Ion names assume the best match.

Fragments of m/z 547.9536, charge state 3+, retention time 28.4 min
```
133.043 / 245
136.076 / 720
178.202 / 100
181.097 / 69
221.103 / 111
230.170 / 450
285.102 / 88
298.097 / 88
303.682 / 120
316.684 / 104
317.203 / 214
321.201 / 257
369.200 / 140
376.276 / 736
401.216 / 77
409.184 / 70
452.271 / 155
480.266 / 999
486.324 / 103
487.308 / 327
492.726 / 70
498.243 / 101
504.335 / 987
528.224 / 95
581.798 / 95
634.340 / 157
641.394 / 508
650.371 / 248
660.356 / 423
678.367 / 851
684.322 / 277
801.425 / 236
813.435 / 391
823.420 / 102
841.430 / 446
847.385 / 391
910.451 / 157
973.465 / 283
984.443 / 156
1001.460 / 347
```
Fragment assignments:
| m/z | ion |
|---|---|
| 376.28 | y1 +K(+229.16) |
| 504.34 | y2 +Q |
| 641.39 | y3 +H |
| 321.20 | y3++ |
| 801.43 | y4 +C(+57.02) |
| 401.22 | y4++ |
| 581.80 | y7++ +PTY |
| 317.20 | b1 +(+229.16)-S |
| 480.27 | b2 +Y |
| 678.37 | b4 +PT |
| 841.43 | b5 +Y |
| 1001.46 | b6 +C(+57.02) |
| 486.32 | y2-H2O |
| 487.31 | y2-NH3 |
| 660.36 | b4-H2O |
| 823.42 | b5-H2O |
| 452.27 | a2 |
| 650.37 | a4 |
| 813.44 | a5 |
| 973.47 | a6 |
| 298.10 | int. C(+57.02)H |
| 133.04 | immonium C(cam) |
| 136.08 | immonium Y |
| 230.17 | cleaved tag |
Top candidate: (+229.16)-SYPTYC(+57.02)HQK(+229.16)
Certainty: firm
Elemental formula: C68[13C]8H114N16[15N]2O20S
Calculated mass: 1640.8387 Da
Bond coverage: 7 of 8
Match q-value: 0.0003
Protein match: Complement factor I (Cfi, Q61129)
Protein's organism: Mus musculus
Observed mass: 1640.839 Da

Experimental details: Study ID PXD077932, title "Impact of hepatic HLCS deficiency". The sample was prepared from Mus musculus. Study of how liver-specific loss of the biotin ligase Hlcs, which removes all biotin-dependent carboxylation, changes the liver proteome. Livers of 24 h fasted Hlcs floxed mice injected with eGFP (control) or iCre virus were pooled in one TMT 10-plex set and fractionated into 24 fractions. Recorded for this sample: run type: fraction series; material: liver; genotype: Hlcs floxed; time: 24 h fasted; tmt mix: eGFP-injected control and iCre-injected Hlcs liver knockout; fraction: 3. Proteolysis was carried out with trypsin. The instrument in this experiment was Orbitrap Fusion Lumos; ions were fragmented by HCD.